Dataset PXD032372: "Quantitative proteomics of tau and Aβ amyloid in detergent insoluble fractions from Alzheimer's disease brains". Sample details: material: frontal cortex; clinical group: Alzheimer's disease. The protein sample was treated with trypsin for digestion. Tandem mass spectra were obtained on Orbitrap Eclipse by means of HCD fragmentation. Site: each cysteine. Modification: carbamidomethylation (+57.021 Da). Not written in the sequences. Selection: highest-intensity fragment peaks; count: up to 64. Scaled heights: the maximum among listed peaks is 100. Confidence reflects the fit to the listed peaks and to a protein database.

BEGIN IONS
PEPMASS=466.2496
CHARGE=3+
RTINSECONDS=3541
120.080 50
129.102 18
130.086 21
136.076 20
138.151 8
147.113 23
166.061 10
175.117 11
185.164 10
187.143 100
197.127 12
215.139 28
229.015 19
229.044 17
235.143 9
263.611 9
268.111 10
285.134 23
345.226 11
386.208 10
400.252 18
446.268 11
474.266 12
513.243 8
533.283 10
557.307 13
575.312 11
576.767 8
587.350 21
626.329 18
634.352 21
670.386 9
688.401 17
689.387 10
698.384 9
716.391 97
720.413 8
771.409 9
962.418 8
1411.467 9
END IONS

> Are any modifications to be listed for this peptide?
No modifications to list.

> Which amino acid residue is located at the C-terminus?
The residue is lysine (K).

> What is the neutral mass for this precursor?
The neutral mass is 1395.727 Da, from (m/z − 1.00728) × 3.

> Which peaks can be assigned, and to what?
147.113 (y1) | 400.252 (y4) | 634.352 (y6) | 771.409 (y7) | 386.208 (y7^2+) | 285.134 (b2) | 513.243 (b4) | 626.329 (b5) | 129.102 (y1-H2O) | 130.086 (y1-NH3) | 235.143 (y5-H2O^2+) | 120.080 (immonium F)

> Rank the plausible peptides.
FHVELHFSPGVK
Reliability: 99%

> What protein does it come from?
Inositol hexakisphosphate and diphosphoinositol-pentakisphosphate kinase 1 (PPIP5K1, Q6PFW1), residues 903 to 914.